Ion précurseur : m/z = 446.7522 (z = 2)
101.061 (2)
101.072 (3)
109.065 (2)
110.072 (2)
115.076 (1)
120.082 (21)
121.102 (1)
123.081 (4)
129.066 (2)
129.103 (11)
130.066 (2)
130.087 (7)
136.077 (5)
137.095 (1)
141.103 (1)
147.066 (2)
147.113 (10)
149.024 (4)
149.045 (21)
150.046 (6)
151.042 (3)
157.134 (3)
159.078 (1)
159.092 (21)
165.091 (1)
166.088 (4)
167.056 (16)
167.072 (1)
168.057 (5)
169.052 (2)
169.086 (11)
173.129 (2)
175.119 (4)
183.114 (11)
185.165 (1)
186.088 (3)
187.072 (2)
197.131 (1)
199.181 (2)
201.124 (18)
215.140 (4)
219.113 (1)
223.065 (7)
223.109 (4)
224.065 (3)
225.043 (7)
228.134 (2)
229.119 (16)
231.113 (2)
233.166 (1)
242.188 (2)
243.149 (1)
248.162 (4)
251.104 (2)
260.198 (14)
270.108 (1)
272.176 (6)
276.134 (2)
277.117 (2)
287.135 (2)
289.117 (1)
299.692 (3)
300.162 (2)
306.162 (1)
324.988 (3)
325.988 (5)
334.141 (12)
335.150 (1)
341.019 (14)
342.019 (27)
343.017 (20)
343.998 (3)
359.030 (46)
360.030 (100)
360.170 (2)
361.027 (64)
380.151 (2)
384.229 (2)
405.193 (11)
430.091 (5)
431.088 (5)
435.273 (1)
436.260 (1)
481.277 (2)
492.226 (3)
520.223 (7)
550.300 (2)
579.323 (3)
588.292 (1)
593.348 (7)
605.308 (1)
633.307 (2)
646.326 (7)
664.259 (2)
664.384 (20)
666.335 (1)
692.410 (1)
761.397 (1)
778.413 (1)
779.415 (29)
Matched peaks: 147.113 = y1 +K, 260.198 = y2 +L, 593.348 = y4 +FW, 664.384 = y5 +A, 779.415 = y6 +D, 229.119 = b2 +LD, 633.307 = b5 +AFW, 129.103 = y1-H2O, 130.087 = y1-NH3, 242.188 = y2-H2O, 761.397 = y6-H2O, 201.124 = a2, 605.308 = a5, 334.141 = int DAF, 405.193 = int AFW, 520.223 = int DAFW, 120.082 = Imm-F, 159.092 = Imm-W
Likeliest peptide: LDAFWLK
Reliability: very high, 98%
Formula: C45H65N9O10
Error: +4.9 ppm
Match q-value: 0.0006
Source protein: Bridge-like lipid transfer protein family member 3A (BLTP3A, Q6BDS2)
Location: 583-589

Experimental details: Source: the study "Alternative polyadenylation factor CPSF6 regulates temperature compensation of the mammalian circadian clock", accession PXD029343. Sample organism: Homo sapiens. The sample: strain: U-2 OS; material: cells. Proteolytic enzyme: trypsin. Acquired on Q Exactive HF with HCD.